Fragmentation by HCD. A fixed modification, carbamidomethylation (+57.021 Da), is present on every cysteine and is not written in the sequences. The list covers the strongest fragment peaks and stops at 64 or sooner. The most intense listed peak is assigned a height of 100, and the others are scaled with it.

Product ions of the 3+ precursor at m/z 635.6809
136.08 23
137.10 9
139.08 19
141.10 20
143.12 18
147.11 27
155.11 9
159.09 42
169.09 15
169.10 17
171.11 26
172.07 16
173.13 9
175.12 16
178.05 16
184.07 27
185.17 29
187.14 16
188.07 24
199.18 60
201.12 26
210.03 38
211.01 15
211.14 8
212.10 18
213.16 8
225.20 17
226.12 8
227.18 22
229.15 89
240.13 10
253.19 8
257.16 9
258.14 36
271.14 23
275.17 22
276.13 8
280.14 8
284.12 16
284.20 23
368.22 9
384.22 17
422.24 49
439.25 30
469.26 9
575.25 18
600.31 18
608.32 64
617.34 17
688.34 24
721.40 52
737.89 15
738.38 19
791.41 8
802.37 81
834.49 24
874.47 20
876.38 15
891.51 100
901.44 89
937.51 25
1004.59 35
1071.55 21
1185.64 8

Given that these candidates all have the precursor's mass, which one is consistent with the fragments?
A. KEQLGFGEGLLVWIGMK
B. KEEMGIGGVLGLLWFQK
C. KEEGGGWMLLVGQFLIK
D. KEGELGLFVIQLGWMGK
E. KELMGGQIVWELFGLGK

KEEMGIGGVLGLLWFQK, candidate B. For the b and y ions, the match counts are 2 for A, 14 for B, 3 for C, 3 for D and 2 for E.

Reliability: 99%
Fragment assignments:
  143.12 int(GI-CO)
  147.11 y1
  159.09 imm. W
  171.11 int(GI)
  185.17 int(VL-CO)
  199.18 int(LL-CO)
  213.16 int(VL)
  227.18 int(LL)
  240.13 b2-H2O
  257.16 y2-H2O
  258.14 b2
  275.17 y2
  276.13 int(FQ)
  284.20 int(LGL)
  422.24 y3
  575.25 b5
  608.32 y4
  688.34 b6
  721.40 y5
  802.37 b8
  834.49 y6
  874.47 y7-NH3
  891.51 y7
  901.44 b9
  1004.59 y8
  1071.55 b11